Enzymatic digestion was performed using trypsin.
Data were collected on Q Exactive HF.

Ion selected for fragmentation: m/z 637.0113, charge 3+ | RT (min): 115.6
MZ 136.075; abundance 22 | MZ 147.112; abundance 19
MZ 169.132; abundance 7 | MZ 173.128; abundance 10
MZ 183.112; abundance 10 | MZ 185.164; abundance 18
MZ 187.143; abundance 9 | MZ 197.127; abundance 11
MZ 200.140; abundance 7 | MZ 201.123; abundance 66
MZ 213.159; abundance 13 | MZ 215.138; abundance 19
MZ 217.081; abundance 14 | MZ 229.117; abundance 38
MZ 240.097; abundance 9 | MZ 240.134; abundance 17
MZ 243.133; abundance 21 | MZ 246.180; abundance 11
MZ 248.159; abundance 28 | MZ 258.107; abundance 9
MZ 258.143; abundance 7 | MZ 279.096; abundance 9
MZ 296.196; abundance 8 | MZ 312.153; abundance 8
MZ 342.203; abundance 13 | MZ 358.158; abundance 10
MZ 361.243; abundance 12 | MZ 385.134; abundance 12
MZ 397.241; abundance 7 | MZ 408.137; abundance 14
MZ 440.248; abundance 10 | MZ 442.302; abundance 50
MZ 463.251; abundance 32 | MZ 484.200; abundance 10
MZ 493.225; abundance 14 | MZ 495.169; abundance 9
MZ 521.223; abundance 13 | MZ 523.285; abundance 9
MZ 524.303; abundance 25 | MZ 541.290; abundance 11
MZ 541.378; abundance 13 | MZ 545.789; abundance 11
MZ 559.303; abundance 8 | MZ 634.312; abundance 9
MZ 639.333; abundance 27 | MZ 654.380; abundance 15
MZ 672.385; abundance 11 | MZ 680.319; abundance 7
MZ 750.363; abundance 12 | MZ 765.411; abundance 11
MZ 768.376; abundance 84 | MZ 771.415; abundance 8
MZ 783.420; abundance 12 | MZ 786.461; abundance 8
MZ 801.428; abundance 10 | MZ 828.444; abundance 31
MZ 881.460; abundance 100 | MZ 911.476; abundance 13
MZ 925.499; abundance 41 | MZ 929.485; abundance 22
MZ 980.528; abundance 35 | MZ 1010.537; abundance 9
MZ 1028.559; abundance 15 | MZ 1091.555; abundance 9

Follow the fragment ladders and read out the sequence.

For the precursor at m/z 637.0113 in charge state 3+, the neutral mass is 1908.012 Da.

In the y series, reading runs from the C-terminus and begins at water plus a proton (19.018):
y1 147.112: +128.094 = K
y2 248.159: +101.047 = T
y3 361.243: +113.084 = L/I
y4 524.303: +163.060 = Y
y5 639.333: +115.030 = D
y6 768.376: +129.043 = E
y7 881.460: +113.084 = L/I
y8 980.528: +99.068 = V
Spacing between the final y ion and MH+: 928.49 = unidentified residues

The b series goes from the N-terminus, and its starting value is a proton (1.007):
b2 258.143: +257.136 = a gap, perhaps A + W, or E + K, or R + T
b? 559.303: +301.160 = unidentified residues
b? 672.385: +113.082 = L/I
b? 801.428: +129.043 = E
b? 929.485: +128.057 = Q
b? 1028.559: +99.074 = V

From these steps alone: [257.136][301.160]LEQVLEDYLTK. Mass does not tell L from I, so L stands for either.

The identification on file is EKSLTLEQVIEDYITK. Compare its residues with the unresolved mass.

Gap 257.136 -> EK (257.138)
Gap 301.160 -> SLT (301.164)
Calculated mass 1908.009 Da; observed 1908.012 Da.

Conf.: 99%
Labelled peaks:
m/z 147.112: y1 +K
m/z 248.159: y2 +T
m/z 361.243: y3 +I
m/z 524.303: y4 +Y
m/z 639.333: y5 +D
m/z 768.376: y6 +E
m/z 881.460: y7 +I
m/z 980.528: y8 +V
m/z 258.143: b2 +EK
m/z 559.303: b5 +SLT
m/z 672.385: b6 +L
m/z 801.428: b7 +E
m/z 929.485: b8 +Q
m/z 1028.559: b9 +V
m/z 750.363: y6-H2O
m/z 1091.555: y9-NH3
m/z 545.789: y9-H2O^2
m/z 240.134: b2-H2O
m/z 440.248: b4-H2O
m/z 541.290: b5-H2O
m/z 654.380: b6-H2O
m/z 783.420: b7-H2O
m/z 911.476: b8-H2O
m/z 1010.537: b9-H2O
m/z 173.128: internal SL-CO
m/z 183.112: internal SL-H2O
m/z 185.164: internal VI-CO
m/z 187.143: internal LT-CO
m/z 197.127: internal LT-H2O
m/z 201.123: internal SL
m/z 213.159: internal VI
m/z 215.138: internal LT
m/z 240.097: internal EQ-H2O
m/z 243.133: internal LE
m/z 258.107: internal EQ
m/z 279.096: internal DY
m/z 342.203: internal VIE
m/z 358.158: internal IED
m/z 408.137: internal EDY
m/z 493.225: internal DYIT
m/z 521.223: internal IEDY
m/z 136.075: imm Y